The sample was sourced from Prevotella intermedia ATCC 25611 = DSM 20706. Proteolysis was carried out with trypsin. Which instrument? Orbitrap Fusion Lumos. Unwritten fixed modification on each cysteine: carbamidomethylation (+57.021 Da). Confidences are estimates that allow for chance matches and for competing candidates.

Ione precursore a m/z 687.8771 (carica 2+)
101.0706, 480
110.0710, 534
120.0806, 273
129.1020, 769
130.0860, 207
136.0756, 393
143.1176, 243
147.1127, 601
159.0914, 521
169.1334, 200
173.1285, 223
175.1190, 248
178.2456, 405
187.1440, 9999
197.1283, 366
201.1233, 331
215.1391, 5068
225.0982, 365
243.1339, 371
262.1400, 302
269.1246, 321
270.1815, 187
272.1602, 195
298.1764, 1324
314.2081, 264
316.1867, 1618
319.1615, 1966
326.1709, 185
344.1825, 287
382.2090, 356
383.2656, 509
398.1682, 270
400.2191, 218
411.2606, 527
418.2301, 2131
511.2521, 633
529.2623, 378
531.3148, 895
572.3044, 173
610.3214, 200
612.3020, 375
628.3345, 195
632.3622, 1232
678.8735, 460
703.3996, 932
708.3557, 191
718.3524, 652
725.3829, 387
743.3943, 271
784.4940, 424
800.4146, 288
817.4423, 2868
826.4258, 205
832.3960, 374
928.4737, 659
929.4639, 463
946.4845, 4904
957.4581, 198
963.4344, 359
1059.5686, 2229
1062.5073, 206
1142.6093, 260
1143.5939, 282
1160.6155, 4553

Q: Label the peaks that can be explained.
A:
a(2)+: 187.14
b(2)+: 215.14
y(9)+: 946.48
y(11)+: 1160.62
y(8)+: 817.44
y(10)+: 1059.57
y(4)+: 418.23
y(3)+: 319.16
b(3)+: 316.19
b(3)-H2O+: 298.18
y(6)+: 632.36
y(7)+: 703.40
y(5)+: 531.31
y(1)-H2O+: 129.10
y(9)-H2O+: 928.47
y(1)+: 147.11
b(4)-H2O+: 411.26
y(9)-NH3+: 929.46
p-H2O++: 678.87
b(7)-H2O+: 725.38
int LE: 243.13
b(2)-H2O+: 197.13
y(2)+: 262.14
y(8)-NH3+: 800.41
int TLE: 344.18
y(11)-NH3+: 1143.59
b(7)+: 743.39
int TIV: 314.21
y(11)-H2O+: 1142.61
y(4)-H2O+: 400.22
y(1)-NH3+: 130.09
b(8)-H2O+: 826.43
int IVG: 270.18
int TLE-H2O: 326.17
y(11)-NH3++: 572.30

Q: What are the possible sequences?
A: TLTLENATIVGDK
Est. probability: 99%